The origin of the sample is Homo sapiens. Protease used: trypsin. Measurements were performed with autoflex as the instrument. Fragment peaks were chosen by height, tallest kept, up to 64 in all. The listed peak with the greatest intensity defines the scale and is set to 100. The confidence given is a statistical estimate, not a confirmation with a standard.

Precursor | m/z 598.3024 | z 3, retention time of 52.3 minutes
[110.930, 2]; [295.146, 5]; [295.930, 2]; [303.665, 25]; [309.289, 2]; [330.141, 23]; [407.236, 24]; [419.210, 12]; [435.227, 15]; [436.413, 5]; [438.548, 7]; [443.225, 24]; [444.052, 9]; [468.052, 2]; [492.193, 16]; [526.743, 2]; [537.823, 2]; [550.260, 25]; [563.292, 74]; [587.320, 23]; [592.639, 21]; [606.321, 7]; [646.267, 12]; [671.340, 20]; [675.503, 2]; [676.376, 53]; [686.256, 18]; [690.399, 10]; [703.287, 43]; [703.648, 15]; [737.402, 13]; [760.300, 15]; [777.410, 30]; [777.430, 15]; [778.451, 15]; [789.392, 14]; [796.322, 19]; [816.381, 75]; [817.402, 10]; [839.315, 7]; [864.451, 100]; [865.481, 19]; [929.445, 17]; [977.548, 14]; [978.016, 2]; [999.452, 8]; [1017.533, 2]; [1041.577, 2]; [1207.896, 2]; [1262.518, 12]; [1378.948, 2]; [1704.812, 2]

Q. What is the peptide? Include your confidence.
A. GRT(ph)PPNLLSTLQYPR (0.99)

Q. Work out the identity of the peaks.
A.
y(3)	435.227
b(4)	492.193
b(10)-H2O++	550.260
y(4)	563.292
precursor-NH3+++	592.639
b(12)-NH3++	671.340
y(5)	676.376
b(6)-NH3	686.256
b(6)	703.287
y(6)	777.430
b(7)	816.381
y(7)	864.451
b(8)	929.445
y(8)	977.548
b(9)-NH3	999.452

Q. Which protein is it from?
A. Disabled homolog 2-interacting protein (DAB2IP, Q5VWQ8), residues 933 to 947.